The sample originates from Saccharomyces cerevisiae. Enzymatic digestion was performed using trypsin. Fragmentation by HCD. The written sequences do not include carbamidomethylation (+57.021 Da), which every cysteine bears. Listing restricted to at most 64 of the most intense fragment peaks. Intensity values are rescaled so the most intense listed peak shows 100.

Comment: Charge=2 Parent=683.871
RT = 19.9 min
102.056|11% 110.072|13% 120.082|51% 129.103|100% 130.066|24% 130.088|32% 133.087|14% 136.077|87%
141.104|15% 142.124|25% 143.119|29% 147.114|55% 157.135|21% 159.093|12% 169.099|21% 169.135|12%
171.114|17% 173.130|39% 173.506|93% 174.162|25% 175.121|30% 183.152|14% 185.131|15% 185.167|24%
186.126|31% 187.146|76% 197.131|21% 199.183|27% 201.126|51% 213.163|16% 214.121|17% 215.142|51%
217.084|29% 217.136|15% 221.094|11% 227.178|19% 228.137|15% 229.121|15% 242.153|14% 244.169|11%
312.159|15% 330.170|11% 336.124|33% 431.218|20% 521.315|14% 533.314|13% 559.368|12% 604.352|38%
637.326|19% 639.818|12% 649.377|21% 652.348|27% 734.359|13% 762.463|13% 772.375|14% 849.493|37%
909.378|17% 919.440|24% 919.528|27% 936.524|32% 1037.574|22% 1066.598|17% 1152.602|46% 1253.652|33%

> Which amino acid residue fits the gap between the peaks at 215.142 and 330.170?
Peak-to-peak difference 115.028; matches aspartate (D), residue mass 115.027.

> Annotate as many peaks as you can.
y1: 147.114
y4: 521.315
y5: 649.377
y6: 762.463
y7: 849.493
y8: 936.524
y9: 1037.574
y10: 1152.602
y11: 1253.652
b2: 215.142
b3: 330.170
b4: 431.218
y1-H2O: 129.103
y1-NH3: 130.088
b2-H2O: 197.131
b3-H2O: 312.159
a2: 187.146
imm. F: 120.082

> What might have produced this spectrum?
{"ITDTSSLQNFIK": 0.99}

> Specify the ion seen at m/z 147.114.
For m/z 147.114, the assignment is y1: the last residue (K), charge 1+.

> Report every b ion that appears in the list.
b2, b3 and b4.

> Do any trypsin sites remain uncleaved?
None.